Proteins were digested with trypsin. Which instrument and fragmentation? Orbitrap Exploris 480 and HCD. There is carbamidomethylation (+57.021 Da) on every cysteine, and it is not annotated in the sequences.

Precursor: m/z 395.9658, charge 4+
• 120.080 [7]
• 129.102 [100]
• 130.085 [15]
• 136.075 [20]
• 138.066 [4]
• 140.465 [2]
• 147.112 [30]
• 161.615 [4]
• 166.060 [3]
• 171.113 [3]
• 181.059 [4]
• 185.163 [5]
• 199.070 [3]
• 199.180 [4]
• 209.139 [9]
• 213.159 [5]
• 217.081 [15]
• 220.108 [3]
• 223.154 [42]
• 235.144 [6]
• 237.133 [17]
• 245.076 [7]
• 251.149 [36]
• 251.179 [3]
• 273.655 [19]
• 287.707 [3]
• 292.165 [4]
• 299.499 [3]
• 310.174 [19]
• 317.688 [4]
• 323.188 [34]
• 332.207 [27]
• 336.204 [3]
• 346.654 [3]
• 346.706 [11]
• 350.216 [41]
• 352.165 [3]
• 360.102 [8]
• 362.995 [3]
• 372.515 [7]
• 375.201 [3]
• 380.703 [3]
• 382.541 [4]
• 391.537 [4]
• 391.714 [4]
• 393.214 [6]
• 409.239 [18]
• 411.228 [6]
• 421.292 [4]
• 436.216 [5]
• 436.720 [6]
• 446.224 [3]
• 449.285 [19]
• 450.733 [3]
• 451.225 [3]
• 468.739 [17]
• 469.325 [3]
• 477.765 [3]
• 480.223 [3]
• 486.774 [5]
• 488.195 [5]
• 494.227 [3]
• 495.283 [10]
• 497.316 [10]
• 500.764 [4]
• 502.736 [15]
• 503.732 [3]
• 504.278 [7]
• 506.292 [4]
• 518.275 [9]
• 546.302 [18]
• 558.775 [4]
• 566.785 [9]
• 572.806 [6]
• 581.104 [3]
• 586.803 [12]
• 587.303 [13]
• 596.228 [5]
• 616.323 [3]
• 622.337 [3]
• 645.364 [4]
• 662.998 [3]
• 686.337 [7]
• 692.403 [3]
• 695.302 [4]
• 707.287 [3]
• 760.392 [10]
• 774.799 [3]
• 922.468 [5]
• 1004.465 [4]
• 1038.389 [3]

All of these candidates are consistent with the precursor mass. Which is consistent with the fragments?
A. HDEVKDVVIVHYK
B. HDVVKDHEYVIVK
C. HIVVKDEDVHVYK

C, which is HIVVKDEDVHVYK. b and y ions matched in the spectrum: 7 for A, 3 for B and 23 for C.

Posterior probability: 99%
Interpreted peaks: 129.102 is y1-H2O, 130.085 is y1-NH3, 136.075 is immonium Y, 147.112 is y1, 185.163 is IV-CO internal, 209.139 is VH-CO internal, 213.159 is IV internal, 217.081 is DE-CO internal, 223.154 is a2, 237.133 is VH internal, 245.076 is DE internal, 251.149 is b2, 273.655 is y4++, 292.165 is y2-H2O, 310.174 is y2, 323.188 is y5++, 332.207 is b3-H2O, 336.204 is VHV internal, 346.706 is b6++, 350.216 is b3, 360.102 is DED internal, 380.703 is y6++, 391.537 is b10+++, 409.239 is y3, 411.228 is b7++, 421.292 is a4, 436.216 is y7-H2O++, 436.720 is y7-H2O++ M+1, 449.285 is b4, 451.225 is DVHV internal, 468.739 is b8++, 488.195 is KDED internal, 494.227 is y8-NH3++, 502.736 is y8++, 518.275 is b9++, 546.302 is y4, 566.785 is y9++, 586.803 is b10++, 587.303 is b10++ M+1, 616.323 is y10++, 645.364 is y5, 692.403 is b6, 760.392 is y6, 1004.465 is y8